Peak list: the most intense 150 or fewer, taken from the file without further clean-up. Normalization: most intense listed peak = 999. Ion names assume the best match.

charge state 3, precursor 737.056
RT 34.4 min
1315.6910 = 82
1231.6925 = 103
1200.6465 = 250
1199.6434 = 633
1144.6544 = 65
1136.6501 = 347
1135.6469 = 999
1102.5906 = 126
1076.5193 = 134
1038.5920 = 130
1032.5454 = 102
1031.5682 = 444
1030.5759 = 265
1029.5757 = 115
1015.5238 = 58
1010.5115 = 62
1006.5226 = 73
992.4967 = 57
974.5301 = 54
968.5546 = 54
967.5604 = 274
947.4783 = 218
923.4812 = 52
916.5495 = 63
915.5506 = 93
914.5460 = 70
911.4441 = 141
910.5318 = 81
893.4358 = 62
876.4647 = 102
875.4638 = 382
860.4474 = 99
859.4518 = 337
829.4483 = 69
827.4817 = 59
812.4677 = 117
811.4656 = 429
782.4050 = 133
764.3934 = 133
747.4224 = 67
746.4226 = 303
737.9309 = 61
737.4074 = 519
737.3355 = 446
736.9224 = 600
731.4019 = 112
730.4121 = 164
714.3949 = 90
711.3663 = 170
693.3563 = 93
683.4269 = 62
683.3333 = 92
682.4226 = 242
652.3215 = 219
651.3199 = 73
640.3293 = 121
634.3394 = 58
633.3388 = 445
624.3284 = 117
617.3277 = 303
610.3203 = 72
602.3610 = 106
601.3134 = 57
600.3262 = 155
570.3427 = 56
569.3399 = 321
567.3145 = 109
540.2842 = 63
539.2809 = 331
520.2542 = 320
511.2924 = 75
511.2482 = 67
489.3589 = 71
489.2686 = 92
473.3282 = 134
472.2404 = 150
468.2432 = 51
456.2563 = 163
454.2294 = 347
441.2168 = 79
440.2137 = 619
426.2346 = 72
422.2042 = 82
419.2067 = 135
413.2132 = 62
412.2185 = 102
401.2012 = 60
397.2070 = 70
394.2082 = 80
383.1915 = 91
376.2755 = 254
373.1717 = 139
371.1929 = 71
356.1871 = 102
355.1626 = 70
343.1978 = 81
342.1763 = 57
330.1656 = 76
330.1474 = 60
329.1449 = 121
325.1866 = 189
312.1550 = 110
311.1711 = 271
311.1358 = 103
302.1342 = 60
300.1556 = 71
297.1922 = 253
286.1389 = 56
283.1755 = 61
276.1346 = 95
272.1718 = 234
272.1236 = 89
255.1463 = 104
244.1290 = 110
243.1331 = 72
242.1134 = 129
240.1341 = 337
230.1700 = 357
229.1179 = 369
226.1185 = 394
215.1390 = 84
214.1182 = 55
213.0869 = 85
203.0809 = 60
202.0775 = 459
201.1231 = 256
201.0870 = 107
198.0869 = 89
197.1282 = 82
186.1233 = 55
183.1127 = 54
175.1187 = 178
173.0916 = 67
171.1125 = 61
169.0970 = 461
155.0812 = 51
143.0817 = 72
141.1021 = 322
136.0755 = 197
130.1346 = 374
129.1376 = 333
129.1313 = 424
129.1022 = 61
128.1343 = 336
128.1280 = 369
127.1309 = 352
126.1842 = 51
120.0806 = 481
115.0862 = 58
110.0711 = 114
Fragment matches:
175.1187: y1
272.1718: y2
419.2067: y3
520.2542: y4
633.3388: y5
746.4226: y6
875.4638: y7
974.5301: y8
1102.5906: y10
1199.6434: y11
600.3262: y11^2+
201.0870: b2
302.1342: b3
401.2012: b4
472.2404: b5
640.3293: b7
711.3663: b8
782.4050: b9
911.4441: b10
1010.5115: b11
255.1463: y2-17
456.2563: y4-64
569.3399: y5-64
682.4226: y6-64
811.4656: y7-64
910.5318: y8-64
967.5604: y9-64
1038.5920: y10-64
1135.6469: y11-64
383.1915: b4-18
454.2294: b5-18
693.3563: b8-18
764.3934: b9-18
893.4358: b10-18
992.4967: b11-18
173.0916: a2
214.1182: AAA internal
226.1185: PAG internal
240.1341: APA internal
272.1236: AAE internal
286.1389: GVE internal
300.1556: AEV internal
311.1711: APAA internal
312.1550: ETV-18 internal
325.1866: VPAG internal
330.1656: ETV internal
371.1929: AAEV internal
397.2070: AEVP internal
440.2137: PAAAE internal
539.2809: PAAAEV internal
567.3145: PAGVEI internal
127.1309: reporter ion
128.1280: reporter ion
128.1343: reporter ion
129.1313: reporter ion
129.1376: reporter ion
130.1346: reporter ion
441.2168: PAAAE internal M+1
540.2842: PAAAEV internal M+1
570.3427: y5-64 M+1
634.3394: y5 M+1
683.4269: y6-64 M+1
747.4224: y6 M+1
812.4677: y7-64 M+1
876.4647: y7 M+1
1136.6501: y11-64 M+1
1200.6465: y11 M+1
Possible identities:
#1 AETVAPAAAEVPAGVEIITM[Oxidation]PR (near certain)
PTMs: oxidation on M20; Chemical formula: C96H161N25O32S; Calculated mass: 2208.1460 Da; Bonds covered: 18 of 21; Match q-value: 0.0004; From protein: Dihydrolipoamide acetyltransferase component of pyruvate dehydrogenase complex (EU348_21620, A0A411DTF4); Protein positions: 108-129; Precursor neutral mass: 2208.146 Da; Residues whose order the peaks leave open: A1-E2, P6-A7, A13-G14

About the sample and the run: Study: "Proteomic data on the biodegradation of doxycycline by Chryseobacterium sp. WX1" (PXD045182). The sample is from Chryseobacterium sp. P567. The sample: strain: WX1; material: cells; time: 24 h; medium: doxycycline degradation medium. Proteolysis: trypsin. The instrument in this experiment was Orbitrap Exploris 480; ions were fragmented by HCD.